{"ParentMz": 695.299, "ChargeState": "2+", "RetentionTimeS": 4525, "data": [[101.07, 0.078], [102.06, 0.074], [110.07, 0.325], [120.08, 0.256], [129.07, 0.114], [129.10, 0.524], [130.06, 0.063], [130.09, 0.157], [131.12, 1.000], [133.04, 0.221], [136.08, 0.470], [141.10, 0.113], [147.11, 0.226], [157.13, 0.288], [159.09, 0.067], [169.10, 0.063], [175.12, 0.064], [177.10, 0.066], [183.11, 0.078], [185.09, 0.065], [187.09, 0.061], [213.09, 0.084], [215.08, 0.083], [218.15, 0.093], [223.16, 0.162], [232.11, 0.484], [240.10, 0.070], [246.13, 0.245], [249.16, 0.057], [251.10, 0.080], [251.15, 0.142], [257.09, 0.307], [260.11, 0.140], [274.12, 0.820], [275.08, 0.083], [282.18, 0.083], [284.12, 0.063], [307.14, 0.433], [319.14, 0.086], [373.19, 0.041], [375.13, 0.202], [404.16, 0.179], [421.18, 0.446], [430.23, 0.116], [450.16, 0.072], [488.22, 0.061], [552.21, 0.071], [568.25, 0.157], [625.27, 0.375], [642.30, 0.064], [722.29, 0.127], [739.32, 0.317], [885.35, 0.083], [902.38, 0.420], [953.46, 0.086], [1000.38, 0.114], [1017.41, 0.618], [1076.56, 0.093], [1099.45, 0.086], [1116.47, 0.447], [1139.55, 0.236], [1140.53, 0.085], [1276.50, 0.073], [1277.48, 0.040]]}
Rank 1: LC[+57.0215]VDYNGFNC[+57.0215]K
Confidence: 0.99
Bond coverage: 10 of 10; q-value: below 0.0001; Neutral mass: 1388.583 Da
Identified fragments:
ion	m/z
y1	147.11
y2	307.14
y3	421.18
y4	568.25
y5	625.27
y6	739.32
y7	902.38
y8	1017.41
y9	1116.47
y10	1276.50
b2	274.12
b3	373.19
b4	488.22
y1-18	129.10
y1-17	130.09
y3-17	404.16
y6-17	722.29
y7-17	885.35
y8-17	1000.38
y9-17	1099.45
a2	246.13
internal C[+57.0215]V-28	232.11
internal C[+57.0215]V	260.11
internal NC[+57.0215]	275.08
internal NGF	319.14
internal C[+57.0215]VD	375.13
internal DYNG	450.16
imm F	120.08
imm C(cam)	133.04
imm Y	136.08

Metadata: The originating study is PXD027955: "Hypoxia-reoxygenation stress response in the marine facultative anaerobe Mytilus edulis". The biological source of the sample is Mytilus edulis. Sample conditions: material: digestive gland mitochondria; extract: phosphoprotein enrichment; treatment: hypoxia-reoxygenation (10 min anoxia, 15 min reoxygenation). The protein sample was treated with trypsin for digestion. The data come from Q Exactive.